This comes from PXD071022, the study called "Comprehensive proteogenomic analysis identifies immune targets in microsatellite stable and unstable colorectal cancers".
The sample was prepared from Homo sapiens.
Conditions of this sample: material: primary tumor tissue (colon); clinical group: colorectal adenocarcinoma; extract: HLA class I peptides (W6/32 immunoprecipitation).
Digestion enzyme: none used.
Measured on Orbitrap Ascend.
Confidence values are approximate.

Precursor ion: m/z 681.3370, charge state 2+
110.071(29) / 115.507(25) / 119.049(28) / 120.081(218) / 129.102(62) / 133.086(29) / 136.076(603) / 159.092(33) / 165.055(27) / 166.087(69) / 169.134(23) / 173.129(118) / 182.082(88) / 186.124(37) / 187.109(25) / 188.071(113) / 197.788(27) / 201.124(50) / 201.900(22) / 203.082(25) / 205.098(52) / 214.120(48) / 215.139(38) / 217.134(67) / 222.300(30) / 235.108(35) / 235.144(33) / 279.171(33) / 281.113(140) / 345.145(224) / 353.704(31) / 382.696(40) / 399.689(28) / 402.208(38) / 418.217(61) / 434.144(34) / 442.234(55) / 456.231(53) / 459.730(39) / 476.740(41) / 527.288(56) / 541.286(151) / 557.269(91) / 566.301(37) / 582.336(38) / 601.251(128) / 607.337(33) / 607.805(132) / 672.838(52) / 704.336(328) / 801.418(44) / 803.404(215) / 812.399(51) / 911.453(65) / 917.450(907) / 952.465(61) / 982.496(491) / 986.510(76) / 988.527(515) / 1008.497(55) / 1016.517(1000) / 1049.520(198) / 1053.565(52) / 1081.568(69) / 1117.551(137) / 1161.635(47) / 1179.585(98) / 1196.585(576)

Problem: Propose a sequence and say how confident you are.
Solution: FPMHREIAVDF
Probability: 99%

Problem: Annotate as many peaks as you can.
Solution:
110.071  immonium H
120.081  immonium F
166.087  y1
217.134  a2
281.113  y2
399.689  b6 2+
456.231  b7 2+
541.286  b9 2+
607.805  y10 2+
911.453  b7
982.496  b8
986.510  y8
1053.565  a9
1081.568  b9
1117.551  y9
1196.585  b10